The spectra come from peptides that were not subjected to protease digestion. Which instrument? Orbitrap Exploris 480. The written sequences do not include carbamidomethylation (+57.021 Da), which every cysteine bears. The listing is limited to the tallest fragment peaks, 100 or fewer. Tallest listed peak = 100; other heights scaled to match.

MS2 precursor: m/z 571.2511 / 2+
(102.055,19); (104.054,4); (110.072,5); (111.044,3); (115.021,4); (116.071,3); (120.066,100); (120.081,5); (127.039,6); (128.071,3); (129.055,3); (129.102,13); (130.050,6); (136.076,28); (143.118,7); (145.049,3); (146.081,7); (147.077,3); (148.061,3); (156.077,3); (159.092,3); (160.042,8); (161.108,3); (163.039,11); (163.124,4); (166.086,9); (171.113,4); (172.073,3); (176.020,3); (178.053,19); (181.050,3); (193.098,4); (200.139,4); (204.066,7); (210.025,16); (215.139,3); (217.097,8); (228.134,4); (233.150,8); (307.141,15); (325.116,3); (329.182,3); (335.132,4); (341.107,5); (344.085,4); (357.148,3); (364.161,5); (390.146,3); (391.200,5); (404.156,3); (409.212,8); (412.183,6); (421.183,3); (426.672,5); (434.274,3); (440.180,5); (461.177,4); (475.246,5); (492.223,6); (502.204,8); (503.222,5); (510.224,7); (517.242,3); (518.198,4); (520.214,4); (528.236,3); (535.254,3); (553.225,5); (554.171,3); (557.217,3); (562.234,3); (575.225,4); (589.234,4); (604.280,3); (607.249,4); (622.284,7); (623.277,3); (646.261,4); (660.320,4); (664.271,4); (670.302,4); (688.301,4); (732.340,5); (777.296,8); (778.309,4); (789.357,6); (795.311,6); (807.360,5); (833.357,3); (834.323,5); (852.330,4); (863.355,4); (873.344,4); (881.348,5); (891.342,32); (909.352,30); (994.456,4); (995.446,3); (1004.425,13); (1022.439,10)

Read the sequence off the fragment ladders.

Precursor neutral mass is 1140.488 Da (m/z 571.2511, charge state 2+).

y series read C-terminus first; origin at water plus a proton (19.018):
y1 120.066: +101.048 = T
y2 233.150: +113.084 = L/I
y 535.254: +302.104 = unidentified residues
y 622.284: +87.030 = S
y 807.360: +185.076 = tentatively A + N, or G + Q, order unknown
From the end of the y ladder to the whole peptide (MH+): 334.13 = unidentified residues

From the N-terminus, the b series, with one proton (1.007) as its origin:
b 172.073: +171.066 = tentatively G + N, order unknown
b 335.132: +163.059 = Y
b 520.214: +185.082 = tentatively A + N, or G + Q, order unknown
b 607.249: +87.035 = S
b 664.271: +57.022 = G
b 795.311: +131.040 = M
b 852.330: +57.019 = G
b 909.352: +57.022 = G
b 1022.439: +113.087 = L/I
Difference between MH+ less water and the last b ion: 101.05 = T

So far the sequence reads [gap 171.066]Y[gap 185.082]SGMGGLT, with masses in place of the unread parts. Each L may be isoleucine.

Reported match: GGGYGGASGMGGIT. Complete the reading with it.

- GGG: calculated 171.064, observed 171.066
- GGA: calculated 185.080, observed 185.082
Total: 1140.487 Da calculated, 1140.488 Da from the precursor.

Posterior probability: 99%
Peak annotations:
  102.06 y1-H2O
  104.05 M immonium
  120.07 y1
  136.08 Y immonium
  143.12 GI-CO internal
  171.11 GI internal
  172.07 b3
  215.14 y2-H2O
  228.13 GGI internal
  233.15 y2
  307.14 a4
  329.18 y4-H2O
  335.13 b4
  492.22 a7
  502.20 b7-H2O
  517.24 y6-H2O
  520.21 b7
  535.25 y6
  589.23 b8-H2O
  604.28 y7-H2O
  607.25 b8
  622.28 y7
  646.26 b9-H2O
  664.27 b9
  732.34 y9-H2O
  777.30 b10-H2O
  789.36 y10-H2O
  795.31 b10
  807.36 y10
  834.32 b11-H2O
  852.33 b11
  891.34 b12-H2O
  909.35 b12
  1004.43 b13-H2O
  1022.44 b13